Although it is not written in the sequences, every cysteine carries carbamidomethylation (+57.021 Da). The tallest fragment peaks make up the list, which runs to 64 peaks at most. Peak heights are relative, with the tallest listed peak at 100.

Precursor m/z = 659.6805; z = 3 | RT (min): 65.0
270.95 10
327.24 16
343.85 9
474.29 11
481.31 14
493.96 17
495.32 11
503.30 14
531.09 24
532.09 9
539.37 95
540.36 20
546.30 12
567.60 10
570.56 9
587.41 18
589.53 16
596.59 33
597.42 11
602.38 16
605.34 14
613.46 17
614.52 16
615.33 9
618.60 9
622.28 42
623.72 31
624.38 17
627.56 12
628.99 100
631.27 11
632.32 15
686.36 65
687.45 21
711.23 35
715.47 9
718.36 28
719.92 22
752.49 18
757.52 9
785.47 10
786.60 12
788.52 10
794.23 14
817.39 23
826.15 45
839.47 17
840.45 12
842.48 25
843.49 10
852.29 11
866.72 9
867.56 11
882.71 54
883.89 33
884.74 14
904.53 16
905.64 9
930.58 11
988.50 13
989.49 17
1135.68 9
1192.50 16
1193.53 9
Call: NVIFLTNDAFGVM(ox)PPVAR
Estimated probability: 0.99
Alternative assignments: none found
Elemental formula: C90H141N23O25S
Precursor error: +0.4 ppm
Cleavages seen: 11 of 17
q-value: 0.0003
Measured neutral mass: 1976.020 Da
Stretches of unproven order: N1-V2, T6-D8, P14-V16, A17-R18
Ions assigned: 539.37: y5 | 686.36: y6 | 343.85: y6^2 | 785.47: y7 | 842.48: y8 | 989.49: y9 | 531.09: y10^2 | 752.49: y14^2 | 826.15: y15^2 | 882.71: y16^2 | 327.24: b3 | 474.29: b4 | 587.41: b5 | 988.50: b9 | 1135.68: b10 | 596.59: b11^2 | 719.92: b13^2 | 866.72: b16^2 | 540.36: y5+i | 687.45: y6+i | 843.49: y8+i

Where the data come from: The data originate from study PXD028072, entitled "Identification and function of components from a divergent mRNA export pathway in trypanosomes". Species: Trypanosoma cruzi Dm28c. The sample: strain: Dm28c; treatment: pull-down bait TcSub2. The protein sample was treated with trypsin for digestion. Data were collected on LTQ Orbitrap XL ETD. Fragment tolerance: 0.5 m/z.